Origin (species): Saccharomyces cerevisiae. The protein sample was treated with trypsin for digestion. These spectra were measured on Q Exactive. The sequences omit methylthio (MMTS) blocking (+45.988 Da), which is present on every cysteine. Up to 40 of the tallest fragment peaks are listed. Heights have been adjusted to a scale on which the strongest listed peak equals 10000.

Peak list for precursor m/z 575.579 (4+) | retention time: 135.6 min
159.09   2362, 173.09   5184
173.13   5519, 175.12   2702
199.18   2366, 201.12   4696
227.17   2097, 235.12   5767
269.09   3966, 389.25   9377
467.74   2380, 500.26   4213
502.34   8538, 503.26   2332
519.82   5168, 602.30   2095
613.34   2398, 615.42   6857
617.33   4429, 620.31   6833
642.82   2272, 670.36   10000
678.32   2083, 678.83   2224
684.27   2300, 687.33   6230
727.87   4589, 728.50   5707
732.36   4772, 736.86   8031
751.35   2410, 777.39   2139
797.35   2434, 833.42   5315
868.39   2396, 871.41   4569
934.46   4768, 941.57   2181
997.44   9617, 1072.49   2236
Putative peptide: HPLTGGGMTVGLHDVVLLIK(+114.04)K (tentative)
Matched peaks: 173.13 (TV-CO internal), 199.18 (LL-CO internal), 201.12 (TV internal), 227.17 (LL internal), 235.12 (b2+), 389.25 (y2+), 502.34 (y3+), 602.30 (b7-H2O+), 615.42 (y4+), 620.31 (b7+), 678.32 (b14-H2O++), 687.33 (b14++), 728.50 (y5+), 736.86 (b15++), 751.35 (b8+), 777.39 (b16-H2O++)